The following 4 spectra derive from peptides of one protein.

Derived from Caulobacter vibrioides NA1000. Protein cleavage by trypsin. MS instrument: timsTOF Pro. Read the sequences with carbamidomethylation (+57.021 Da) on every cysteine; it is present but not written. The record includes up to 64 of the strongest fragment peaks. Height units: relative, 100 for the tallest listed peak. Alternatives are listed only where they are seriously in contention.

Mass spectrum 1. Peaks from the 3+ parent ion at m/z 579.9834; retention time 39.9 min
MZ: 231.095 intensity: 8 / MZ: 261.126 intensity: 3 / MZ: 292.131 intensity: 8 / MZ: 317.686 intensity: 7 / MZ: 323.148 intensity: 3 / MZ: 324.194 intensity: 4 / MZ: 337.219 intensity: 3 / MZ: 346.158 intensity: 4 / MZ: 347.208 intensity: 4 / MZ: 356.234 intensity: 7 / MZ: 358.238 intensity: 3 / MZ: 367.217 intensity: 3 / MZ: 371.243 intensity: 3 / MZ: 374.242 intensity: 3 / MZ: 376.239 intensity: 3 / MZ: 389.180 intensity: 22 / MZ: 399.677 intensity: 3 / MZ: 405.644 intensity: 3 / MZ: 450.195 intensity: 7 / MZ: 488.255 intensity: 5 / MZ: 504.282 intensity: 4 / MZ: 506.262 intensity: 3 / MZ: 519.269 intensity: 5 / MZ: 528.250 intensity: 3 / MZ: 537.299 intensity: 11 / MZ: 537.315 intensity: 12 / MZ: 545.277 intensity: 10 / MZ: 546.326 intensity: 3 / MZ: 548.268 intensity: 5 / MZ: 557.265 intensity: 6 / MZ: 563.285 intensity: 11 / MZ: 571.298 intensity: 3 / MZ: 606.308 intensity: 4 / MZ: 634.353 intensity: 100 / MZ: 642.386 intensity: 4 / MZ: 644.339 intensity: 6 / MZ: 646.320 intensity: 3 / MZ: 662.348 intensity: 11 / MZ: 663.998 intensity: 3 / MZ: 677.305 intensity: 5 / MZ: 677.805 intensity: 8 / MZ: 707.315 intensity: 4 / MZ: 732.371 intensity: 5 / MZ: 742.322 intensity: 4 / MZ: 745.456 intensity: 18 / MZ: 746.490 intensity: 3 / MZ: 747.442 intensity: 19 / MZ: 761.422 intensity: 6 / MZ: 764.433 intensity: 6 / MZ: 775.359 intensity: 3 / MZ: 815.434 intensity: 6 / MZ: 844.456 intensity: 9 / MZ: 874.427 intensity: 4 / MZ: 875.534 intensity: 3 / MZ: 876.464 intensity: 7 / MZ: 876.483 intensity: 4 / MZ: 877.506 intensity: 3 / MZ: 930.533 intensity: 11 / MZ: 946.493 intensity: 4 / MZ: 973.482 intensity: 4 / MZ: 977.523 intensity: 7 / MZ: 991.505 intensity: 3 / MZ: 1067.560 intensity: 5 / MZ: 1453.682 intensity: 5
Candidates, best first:
#1 GTYQIVVTEIPYQVK: high
Interpreted peaks:
MZ: 231.095 intensity: 8 assignment: ? / MZ: 261.126 intensity: 3 assignment: ? / MZ: 292.131 intensity: 8 assignment: internal-YQ / MZ: 317.686 intensity: 7 assignment: y5++ / MZ: 323.148 intensity: 3 assignment: ? / MZ: 324.194 intensity: 4 assignment: ? / MZ: 337.219 intensity: 3 assignment: ? / MZ: 346.158 intensity: 4 assignment: ? / MZ: 347.208 intensity: 4 assignment: ? / MZ: 356.234 intensity: 7 assignment: ? / MZ: 358.238 intensity: 3 assignment: ? / MZ: 367.217 intensity: 3 assignment: ? / MZ: 371.243 intensity: 3 assignment: ? / MZ: 374.242 intensity: 3 assignment: y3+ / MZ: 376.239 intensity: 3 assignment: ? / MZ: 389.180 intensity: 22 assignment: internal-PYQ / MZ: 399.677 intensity: 3 assignment: ? / MZ: 405.644 intensity: 3 assignment: ? / MZ: 450.195 intensity: 7 assignment: b4+ / MZ: 488.255 intensity: 5 assignment: ? / MZ: 504.282 intensity: 4 assignment: internal-YQIV / MZ: 506.262 intensity: 3 assignment: internal-TYQI / MZ: 519.269 intensity: 5 assignment: ? / MZ: 528.250 intensity: 3 assignment: ? / MZ: 537.299 intensity: 11 assignment: y4+ / MZ: 537.315 intensity: 12 assignment: ? / MZ: 545.277 intensity: 10 assignment: b5-H2O+ / MZ: 546.326 intensity: 3 assignment: ? / MZ: 548.268 intensity: 5 assignment: ? / MZ: 557.265 intensity: 6 assignment: ? / MZ: 563.285 intensity: 11 assignment: b5+ / MZ: 571.298 intensity: 3 assignment: ? / MZ: 606.308 intensity: 4 assignment: ? / MZ: 634.353 intensity: 100 assignment: y5+ / MZ: 642.386 intensity: 4 assignment: ? / MZ: 644.339 intensity: 6 assignment: b6-H2O+ / MZ: 646.320 intensity: 3 assignment: ? / MZ: 662.348 intensity: 11 assignment: b6+ / MZ: 663.998 intensity: 3 assignment: ? / MZ: 677.305 intensity: 5 assignment: ? / MZ: 677.805 intensity: 8 assignment: ? / MZ: 707.315 intensity: 4 assignment: ? / MZ: 732.371 intensity: 5 assignment: ? / MZ: 742.322 intensity: 4 assignment: ? / MZ: 745.456 intensity: 18 assignment: ? / MZ: 746.490 intensity: 3 assignment: ? / MZ: 747.442 intensity: 19 assignment: y6+ / MZ: 761.422 intensity: 6 assignment: b7+ / MZ: 764.433 intensity: 6 assignment: ? / MZ: 775.359 intensity: 3 assignment: ? / MZ: 815.434 intensity: 6 assignment: ? / MZ: 844.456 intensity: 9 assignment: b8-H2O+ / MZ: 874.427 intensity: 4 assignment: ? / MZ: 875.534 intensity: 3 assignment: ? / MZ: 876.464 intensity: 7 assignment: ? / MZ: 876.483 intensity: 4 assignment: y7+ / MZ: 877.506 intensity: 3 assignment: ? / MZ: 930.533 intensity: 11 assignment: ? / MZ: 946.493 intensity: 4 assignment: ? / MZ: 973.482 intensity: 4 assignment: b9-H2O+ / MZ: 977.523 intensity: 7 assignment: y8+ / MZ: 991.505 intensity: 3 assignment: b9+ / MZ: 1067.560 intensity: 5 assignment: ? / MZ: 1453.682 intensity: 5 assignment: ?

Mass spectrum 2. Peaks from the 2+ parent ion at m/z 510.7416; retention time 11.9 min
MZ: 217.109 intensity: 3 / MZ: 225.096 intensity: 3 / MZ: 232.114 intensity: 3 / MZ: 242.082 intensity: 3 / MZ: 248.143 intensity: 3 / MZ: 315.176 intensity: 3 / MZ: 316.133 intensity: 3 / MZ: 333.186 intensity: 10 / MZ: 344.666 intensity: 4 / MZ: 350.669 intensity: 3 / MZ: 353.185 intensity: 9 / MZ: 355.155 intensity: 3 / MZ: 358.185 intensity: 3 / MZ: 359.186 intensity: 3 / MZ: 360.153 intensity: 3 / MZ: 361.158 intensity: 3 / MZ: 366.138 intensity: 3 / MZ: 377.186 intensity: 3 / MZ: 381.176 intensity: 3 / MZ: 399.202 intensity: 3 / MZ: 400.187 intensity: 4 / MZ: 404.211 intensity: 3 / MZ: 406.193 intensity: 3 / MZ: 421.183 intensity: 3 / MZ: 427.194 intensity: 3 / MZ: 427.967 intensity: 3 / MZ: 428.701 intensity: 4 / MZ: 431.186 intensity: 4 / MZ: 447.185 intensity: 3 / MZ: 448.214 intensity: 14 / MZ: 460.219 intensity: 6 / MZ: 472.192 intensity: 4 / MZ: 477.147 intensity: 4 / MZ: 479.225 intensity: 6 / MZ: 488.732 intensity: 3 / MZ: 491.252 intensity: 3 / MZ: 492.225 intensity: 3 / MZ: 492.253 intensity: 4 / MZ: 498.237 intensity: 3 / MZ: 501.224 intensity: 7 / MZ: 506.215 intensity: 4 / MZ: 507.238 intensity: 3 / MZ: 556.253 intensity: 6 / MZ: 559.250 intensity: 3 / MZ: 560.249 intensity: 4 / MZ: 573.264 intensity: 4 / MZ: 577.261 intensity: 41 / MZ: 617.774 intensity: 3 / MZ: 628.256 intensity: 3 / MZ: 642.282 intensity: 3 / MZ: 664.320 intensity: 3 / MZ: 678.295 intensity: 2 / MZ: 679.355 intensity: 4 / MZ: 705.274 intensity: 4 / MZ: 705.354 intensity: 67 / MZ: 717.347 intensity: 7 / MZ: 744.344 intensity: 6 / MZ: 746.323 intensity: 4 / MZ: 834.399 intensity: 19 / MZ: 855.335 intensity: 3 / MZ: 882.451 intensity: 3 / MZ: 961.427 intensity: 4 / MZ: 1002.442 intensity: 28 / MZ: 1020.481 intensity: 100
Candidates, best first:
#1 WEKEDTGR: high
Interpreted peaks:
MZ: 217.109 intensity: 3 assignment: ? / MZ: 225.096 intensity: 3 assignment: ? / MZ: 232.114 intensity: 3 assignment: ? / MZ: 242.082 intensity: 3 assignment: ? / MZ: 248.143 intensity: 3 assignment: ? / MZ: 315.176 intensity: 3 assignment: y3-H2O+ / MZ: 316.133 intensity: 3 assignment: b2+ / MZ: 333.186 intensity: 10 assignment: y3+ / MZ: 344.666 intensity: 4 assignment: y6-NH3++ / MZ: 350.669 intensity: 3 assignment: ? / MZ: 353.185 intensity: 9 assignment: y6++ / MZ: 355.155 intensity: 3 assignment: ? / MZ: 358.185 intensity: 3 assignment: ? / MZ: 359.186 intensity: 3 assignment: ? / MZ: 360.153 intensity: 3 assignment: ? / MZ: 361.158 intensity: 3 assignment: ? / MZ: 366.138 intensity: 3 assignment: ? / MZ: 377.186 intensity: 3 assignment: ? / MZ: 381.176 intensity: 3 assignment: ? / MZ: 399.202 intensity: 3 assignment: ? / MZ: 400.187 intensity: 4 assignment: ? / MZ: 404.211 intensity: 3 assignment: ? / MZ: 406.193 intensity: 3 assignment: ? / MZ: 421.183 intensity: 3 assignment: ? / MZ: 427.194 intensity: 3 assignment: b3-NH3+ / MZ: 427.967 intensity: 3 assignment: ? / MZ: 428.701 intensity: 4 assignment: ? / MZ: 431.186 intensity: 4 assignment: y4-NH3+ / MZ: 447.185 intensity: 3 assignment: ? / MZ: 448.214 intensity: 14 assignment: y4+ / MZ: 460.219 intensity: 6 assignment: ? / MZ: 472.192 intensity: 4 assignment: ? / MZ: 477.147 intensity: 4 assignment: ? / MZ: 479.225 intensity: 6 assignment: ? / MZ: 488.732 intensity: 3 assignment: ? / MZ: 491.252 intensity: 3 assignment: ? / MZ: 492.225 intensity: 3 assignment: ? / MZ: 492.253 intensity: 4 assignment: ? / MZ: 498.237 intensity: 3 assignment: ? / MZ: 501.224 intensity: 7 assignment: ? / MZ: 506.215 intensity: 4 assignment: ? / MZ: 507.238 intensity: 3 assignment: ? / MZ: 556.253 intensity: 6 assignment: ? / MZ: 559.250 intensity: 3 assignment: y5-H2O+ / MZ: 560.249 intensity: 4 assignment: ? / MZ: 573.264 intensity: 4 assignment: b4+ / MZ: 577.261 intensity: 41 assignment: y5+ / MZ: 617.774 intensity: 3 assignment: ? / MZ: 628.256 intensity: 3 assignment: ? / MZ: 642.282 intensity: 3 assignment: ? / MZ: 664.320 intensity: 3 assignment: ? / MZ: 678.295 intensity: 2 assignment: ? / MZ: 679.355 intensity: 4 assignment: ? / MZ: 705.274 intensity: 4 assignment: ? / MZ: 705.354 intensity: 67 assignment: y6+ / MZ: 717.347 intensity: 7 assignment: ? / MZ: 744.344 intensity: 6 assignment: ? / MZ: 746.323 intensity: 4 assignment: ? / MZ: 834.399 intensity: 19 assignment: y7+ / MZ: 855.335 intensity: 3 assignment: ? / MZ: 882.451 intensity: 3 assignment: ? / MZ: 961.427 intensity: 4 assignment: ? / MZ: 1002.442 intensity: 28 assignment: ? / MZ: 1020.481 intensity: 100 assignment: precursor+

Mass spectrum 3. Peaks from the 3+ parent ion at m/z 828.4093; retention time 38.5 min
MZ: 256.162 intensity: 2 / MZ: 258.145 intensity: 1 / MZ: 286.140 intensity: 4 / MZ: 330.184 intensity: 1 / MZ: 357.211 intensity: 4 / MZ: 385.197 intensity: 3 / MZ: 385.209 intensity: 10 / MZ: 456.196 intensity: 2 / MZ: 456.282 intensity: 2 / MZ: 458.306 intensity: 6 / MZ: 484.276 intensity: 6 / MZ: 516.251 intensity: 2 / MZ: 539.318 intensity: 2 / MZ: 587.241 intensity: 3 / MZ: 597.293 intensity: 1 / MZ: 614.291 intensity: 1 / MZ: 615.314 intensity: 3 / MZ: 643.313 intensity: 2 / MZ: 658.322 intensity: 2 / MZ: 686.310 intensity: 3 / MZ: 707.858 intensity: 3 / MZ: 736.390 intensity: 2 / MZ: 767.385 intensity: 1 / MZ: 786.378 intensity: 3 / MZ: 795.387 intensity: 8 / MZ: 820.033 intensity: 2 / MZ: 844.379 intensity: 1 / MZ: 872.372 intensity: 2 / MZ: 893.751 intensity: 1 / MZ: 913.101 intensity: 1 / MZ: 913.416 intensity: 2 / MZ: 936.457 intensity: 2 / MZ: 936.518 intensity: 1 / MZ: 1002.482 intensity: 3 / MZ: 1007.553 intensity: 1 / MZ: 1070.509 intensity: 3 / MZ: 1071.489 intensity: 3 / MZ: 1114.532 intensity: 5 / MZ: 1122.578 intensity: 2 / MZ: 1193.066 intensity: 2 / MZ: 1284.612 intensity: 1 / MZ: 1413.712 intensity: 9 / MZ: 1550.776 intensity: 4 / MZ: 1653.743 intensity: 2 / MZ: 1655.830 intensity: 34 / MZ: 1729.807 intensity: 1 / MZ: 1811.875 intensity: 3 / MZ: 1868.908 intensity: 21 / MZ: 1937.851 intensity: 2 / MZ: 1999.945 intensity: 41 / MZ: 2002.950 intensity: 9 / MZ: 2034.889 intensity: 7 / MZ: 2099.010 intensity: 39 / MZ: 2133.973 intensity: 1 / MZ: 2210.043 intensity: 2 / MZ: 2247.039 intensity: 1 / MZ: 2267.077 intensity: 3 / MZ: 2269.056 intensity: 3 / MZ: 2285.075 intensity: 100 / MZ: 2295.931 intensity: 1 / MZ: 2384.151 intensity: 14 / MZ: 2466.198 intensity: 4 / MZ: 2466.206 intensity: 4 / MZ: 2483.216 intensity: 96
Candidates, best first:
#1 VVGEVMGNFHPHGDASIYDALVR: high
Interpreted peaks:
MZ: 256.162 intensity: 2 assignment: b3+ / MZ: 258.145 intensity: 1 assignment: ? / MZ: 286.140 intensity: 4 assignment: internal-VGE / MZ: 330.184 intensity: 1 assignment: ? / MZ: 357.211 intensity: 4 assignment: a4+ / MZ: 385.197 intensity: 3 assignment: ? / MZ: 385.209 intensity: 10 assignment: b4+ / MZ: 456.196 intensity: 2 assignment: internal-GNFH / MZ: 456.282 intensity: 2 assignment: a5+ / MZ: 458.306 intensity: 6 assignment: y4+ / MZ: 484.276 intensity: 6 assignment: b5+ / MZ: 516.251 intensity: 2 assignment: ? / MZ: 539.318 intensity: 2 assignment: ? / MZ: 587.241 intensity: 3 assignment: ? / MZ: 597.293 intensity: 1 assignment: ? / MZ: 614.291 intensity: 1 assignment: ? / MZ: 615.314 intensity: 3 assignment: b6+ / MZ: 643.313 intensity: 2 assignment: ? / MZ: 658.322 intensity: 2 assignment: ? / MZ: 686.310 intensity: 3 assignment: ? / MZ: 707.858 intensity: 3 assignment: ? / MZ: 736.390 intensity: 2 assignment: y6+ / MZ: 767.385 intensity: 1 assignment: y14-NH3++ / MZ: 786.378 intensity: 3 assignment: b8+ / MZ: 795.387 intensity: 8 assignment: y22+++ / MZ: 820.033 intensity: 2 assignment: ? / MZ: 844.379 intensity: 1 assignment: ? / MZ: 872.372 intensity: 2 assignment: ? / MZ: 893.751 intensity: 1 assignment: ? / MZ: 913.101 intensity: 1 assignment: ? / MZ: 913.416 intensity: 2 assignment: ? / MZ: 936.457 intensity: 2 assignment: ? / MZ: 936.518 intensity: 1 assignment: y8+ / MZ: 1002.482 intensity: 3 assignment: ? / MZ: 1007.553 intensity: 1 assignment: y9+ / MZ: 1070.509 intensity: 3 assignment: b10+ / MZ: 1071.489 intensity: 3 assignment: ? / MZ: 1114.532 intensity: 5 assignment: y20++ / MZ: 1122.578 intensity: 2 assignment: y10+ / MZ: 1193.066 intensity: 2 assignment: ? / MZ: 1284.612 intensity: 1 assignment: ? / MZ: 1413.712 intensity: 9 assignment: y13+ / MZ: 1550.776 intensity: 4 assignment: y14+ / MZ: 1653.743 intensity: 2 assignment: ? / MZ: 1655.830 intensity: 34 assignment: ? / MZ: 1729.807 intensity: 1 assignment: b17-H2O+ / MZ: 1811.875 intensity: 3 assignment: y16+ / MZ: 1868.908 intensity: 21 assignment: y17+ / MZ: 1937.851 intensity: 2 assignment: ? / MZ: 1999.945 intensity: 41 assignment: y18+ / MZ: 2002.950 intensity: 9 assignment: ? / MZ: 2034.889 intensity: 7 assignment: ? / MZ: 2099.010 intensity: 39 assignment: y19+ / MZ: 2133.973 intensity: 1 assignment: ? / MZ: 2210.043 intensity: 2 assignment: b21+ / MZ: 2247.039 intensity: 1 assignment: ? / MZ: 2267.077 intensity: 3 assignment: y21-H2O+ / MZ: 2269.056 intensity: 3 assignment: ? / MZ: 2285.075 intensity: 100 assignment: y21+ / MZ: 2295.931 intensity: 1 assignment: ? / MZ: 2384.151 intensity: 14 assignment: y22+ / MZ: 2466.198 intensity: 4 assignment: ? / MZ: 2466.206 intensity: 4 assignment: ? / MZ: 2483.216 intensity: 96 assignment: precursor+

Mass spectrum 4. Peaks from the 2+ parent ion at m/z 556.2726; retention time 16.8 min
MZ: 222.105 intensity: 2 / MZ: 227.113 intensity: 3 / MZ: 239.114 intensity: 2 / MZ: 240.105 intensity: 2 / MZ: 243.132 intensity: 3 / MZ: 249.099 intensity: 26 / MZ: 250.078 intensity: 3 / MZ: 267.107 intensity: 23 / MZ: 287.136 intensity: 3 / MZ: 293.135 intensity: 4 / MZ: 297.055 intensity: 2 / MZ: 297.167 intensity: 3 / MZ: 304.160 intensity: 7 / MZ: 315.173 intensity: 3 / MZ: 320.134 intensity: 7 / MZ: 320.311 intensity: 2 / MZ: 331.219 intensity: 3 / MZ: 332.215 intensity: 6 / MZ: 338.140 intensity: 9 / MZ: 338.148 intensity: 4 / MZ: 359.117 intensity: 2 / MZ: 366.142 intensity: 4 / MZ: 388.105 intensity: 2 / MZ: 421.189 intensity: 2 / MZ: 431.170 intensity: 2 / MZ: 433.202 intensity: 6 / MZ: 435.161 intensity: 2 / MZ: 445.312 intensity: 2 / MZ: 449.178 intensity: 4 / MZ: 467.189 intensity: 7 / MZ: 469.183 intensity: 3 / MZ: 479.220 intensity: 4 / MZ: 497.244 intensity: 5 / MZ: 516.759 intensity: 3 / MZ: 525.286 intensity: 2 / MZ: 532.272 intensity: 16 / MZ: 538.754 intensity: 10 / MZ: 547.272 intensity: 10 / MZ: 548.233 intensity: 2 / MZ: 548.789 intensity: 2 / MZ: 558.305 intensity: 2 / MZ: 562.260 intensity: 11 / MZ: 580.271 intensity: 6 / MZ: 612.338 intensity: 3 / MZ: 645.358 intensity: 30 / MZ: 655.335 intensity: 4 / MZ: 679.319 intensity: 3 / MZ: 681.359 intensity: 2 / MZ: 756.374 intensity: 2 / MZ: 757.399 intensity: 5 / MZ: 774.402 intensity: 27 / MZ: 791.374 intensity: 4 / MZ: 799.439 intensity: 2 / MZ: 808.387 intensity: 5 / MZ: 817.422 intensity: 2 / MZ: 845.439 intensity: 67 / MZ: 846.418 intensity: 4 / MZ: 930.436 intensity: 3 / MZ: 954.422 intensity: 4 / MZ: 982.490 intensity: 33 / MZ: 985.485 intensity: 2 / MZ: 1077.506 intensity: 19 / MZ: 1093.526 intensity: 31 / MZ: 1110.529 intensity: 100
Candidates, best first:
#1 EHAELVEER: high
Interpreted peaks:
MZ: 222.105 intensity: 2 assignment: ? / MZ: 227.113 intensity: 3 assignment: ? / MZ: 239.114 intensity: 2 assignment: a2+ / MZ: 240.105 intensity: 2 assignment: ? / MZ: 243.132 intensity: 3 assignment: internal-EL / MZ: 249.099 intensity: 26 assignment: b2-H2O+ / MZ: 250.078 intensity: 3 assignment: ? / MZ: 267.107 intensity: 23 assignment: b2+ / MZ: 287.136 intensity: 3 assignment: y2-NH3+ / MZ: 293.135 intensity: 4 assignment: ? / MZ: 297.055 intensity: 2 assignment: ? / MZ: 297.167 intensity: 3 assignment: ? / MZ: 304.160 intensity: 7 assignment: y2+ / MZ: 315.173 intensity: 3 assignment: ? / MZ: 320.134 intensity: 7 assignment: b3-H2O+ / MZ: 320.311 intensity: 2 assignment: ? / MZ: 331.219 intensity: 3 assignment: ? / MZ: 332.215 intensity: 6 assignment: ? / MZ: 338.140 intensity: 9 assignment: ? / MZ: 338.148 intensity: 4 assignment: b3+ / MZ: 359.117 intensity: 2 assignment: ? / MZ: 366.142 intensity: 4 assignment: ? / MZ: 388.105 intensity: 2 assignment: ? / MZ: 421.189 intensity: 2 assignment: ? / MZ: 431.170 intensity: 2 assignment: ? / MZ: 433.202 intensity: 6 assignment: y3+ / MZ: 435.161 intensity: 2 assignment: ? / MZ: 445.312 intensity: 2 assignment: ? / MZ: 449.178 intensity: 4 assignment: b4-H2O+ / MZ: 467.189 intensity: 7 assignment: b4+ / MZ: 469.183 intensity: 3 assignment: ? / MZ: 479.220 intensity: 4 assignment: ? / MZ: 497.244 intensity: 5 assignment: ? / MZ: 516.759 intensity: 3 assignment: ? / MZ: 525.286 intensity: 2 assignment: ? / MZ: 532.272 intensity: 16 assignment: y4+ / MZ: 538.754 intensity: 10 assignment: ? / MZ: 547.272 intensity: 10 assignment: precursor-H2O++ / MZ: 548.233 intensity: 2 assignment: ? / MZ: 548.789 intensity: 2 assignment: ? / MZ: 558.305 intensity: 2 assignment: ? / MZ: 562.260 intensity: 11 assignment: b5-H2O+ / MZ: 580.271 intensity: 6 assignment: b5+ / MZ: 612.338 intensity: 3 assignment: ? / MZ: 645.358 intensity: 30 assignment: y5+ / MZ: 655.335 intensity: 4 assignment: ? / MZ: 679.319 intensity: 3 assignment: ? / MZ: 681.359 intensity: 2 assignment: ? / MZ: 756.374 intensity: 2 assignment: y6-H2O+ / MZ: 757.399 intensity: 5 assignment: ? / MZ: 774.402 intensity: 27 assignment: y6+ / MZ: 791.374 intensity: 4 assignment: ? / MZ: 799.439 intensity: 2 assignment: ? / MZ: 808.387 intensity: 5 assignment: b7+ / MZ: 817.422 intensity: 2 assignment: ? / MZ: 845.439 intensity: 67 assignment: y7+ / MZ: 846.418 intensity: 4 assignment: ? / MZ: 930.436 intensity: 3 assignment: ? / MZ: 954.422 intensity: 4 assignment: ? / MZ: 982.490 intensity: 33 assignment: y8+ / MZ: 985.485 intensity: 2 assignment: ? / MZ: 1077.506 intensity: 19 assignment: ? / MZ: 1093.526 intensity: 31 assignment: ? / MZ: 1110.529 intensity: 100 assignment: ?

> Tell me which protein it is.
DNA topoisomerase 4 subunit A (parC, O54478).

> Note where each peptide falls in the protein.
VVGEVMGNFHPHGDASIYDALVR (79-101), WEKEDTGR (257-264), GTYQIVVTEIPYQVK (265-279), EHAELVEER (451-459).

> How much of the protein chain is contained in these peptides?
They cover 55 of 759 residues (7%).